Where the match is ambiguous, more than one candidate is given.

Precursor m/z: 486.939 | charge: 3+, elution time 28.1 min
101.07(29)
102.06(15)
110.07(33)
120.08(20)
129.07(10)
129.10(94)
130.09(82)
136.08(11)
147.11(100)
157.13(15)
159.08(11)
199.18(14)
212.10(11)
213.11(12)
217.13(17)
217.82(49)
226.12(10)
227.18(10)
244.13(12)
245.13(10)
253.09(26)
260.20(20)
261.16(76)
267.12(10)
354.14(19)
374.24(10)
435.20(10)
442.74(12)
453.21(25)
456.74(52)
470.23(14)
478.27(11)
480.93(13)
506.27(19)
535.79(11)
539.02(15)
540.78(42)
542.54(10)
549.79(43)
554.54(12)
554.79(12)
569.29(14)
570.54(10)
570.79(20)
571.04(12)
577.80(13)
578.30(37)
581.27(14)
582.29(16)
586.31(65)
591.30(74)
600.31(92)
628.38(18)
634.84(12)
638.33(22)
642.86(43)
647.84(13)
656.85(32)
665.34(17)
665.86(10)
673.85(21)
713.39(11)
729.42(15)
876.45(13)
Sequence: RRNIENEVSTLK
Probability: 0.90
Modified residues: none
Theoretical neutral mass: 1457.7950 Da
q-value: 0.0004
From protein: Rho-associated protein kinase 1 (Rock1, P70335)
Position in protein: 509-520
Taxon: Mus musculus
Neutral mass: 1457.795 Da
Assigned peaks:
y(1): 147.11
y(1)-H2O: 129.10
b(10)^2: 600.31
y(1)-NH3: 130.09
b(10)-H2O^2: 591.30
b(7)^2: 456.74
y(11)-H2O^2: 642.86
b(9)^2: 549.79
b(9)-H2O^2: 540.78
b(11)^2: 656.85
y(2): 260.20
b(8)^2: 506.27
imm E: 102.06
b(11)-H2O^2: 647.84
precursor-H2O^3: 480.93

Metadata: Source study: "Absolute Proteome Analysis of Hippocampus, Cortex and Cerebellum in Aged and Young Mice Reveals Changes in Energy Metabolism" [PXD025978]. Source species: Mus musculus. Protease: trypsin. Acquisition details: instrument Q Exactive HF, fragmentation HCD.